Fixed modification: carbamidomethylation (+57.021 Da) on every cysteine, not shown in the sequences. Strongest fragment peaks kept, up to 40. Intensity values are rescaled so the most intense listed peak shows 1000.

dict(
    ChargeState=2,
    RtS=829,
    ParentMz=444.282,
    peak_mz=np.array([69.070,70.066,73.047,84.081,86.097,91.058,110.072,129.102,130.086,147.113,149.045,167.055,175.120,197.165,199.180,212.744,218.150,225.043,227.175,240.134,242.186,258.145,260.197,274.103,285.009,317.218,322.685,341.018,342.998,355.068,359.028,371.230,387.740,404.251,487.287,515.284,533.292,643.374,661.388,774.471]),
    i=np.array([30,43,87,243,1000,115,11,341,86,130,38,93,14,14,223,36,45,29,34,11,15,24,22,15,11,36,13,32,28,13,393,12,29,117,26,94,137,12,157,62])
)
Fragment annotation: y1 147.113, y2 260.197, y3 317.218, y4 404.251, y5 533.292, y6 661.388, y7 774.471, y7++ 387.740, b2 227.175, b7++ 371.230, y1-H2O 129.102, y1-NH3 130.086, y2-H2O 242.186, y5-H2O 515.284, y5-H2O++ 258.145, y6-H2O 643.374, y6-NH3++ 322.685, a2 199.180, internal-ESG 274.103, K-NH3 immonium 84.081, L/I immonium 86.097
Proposed peptide: ILKESGLK (prob. 0.99)
PTMs: none
Formula: C40H74N10O12
Monoisotopic mass: 886.5488 Da
Intensity explained: 72%
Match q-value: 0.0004
Precursor neutral mass: 886.549 Da

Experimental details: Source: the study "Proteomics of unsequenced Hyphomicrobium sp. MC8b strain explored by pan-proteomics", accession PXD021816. Origin (species): Hyphomicrobium sp. MC8b. Experimental condition: strain: MC8b; material: cells; medium: mineral minimal medium; time: exponential phase; genome: PRJEB40967. Proteolysis was carried out with trypsin. The measurements were made on Q Exactive HF.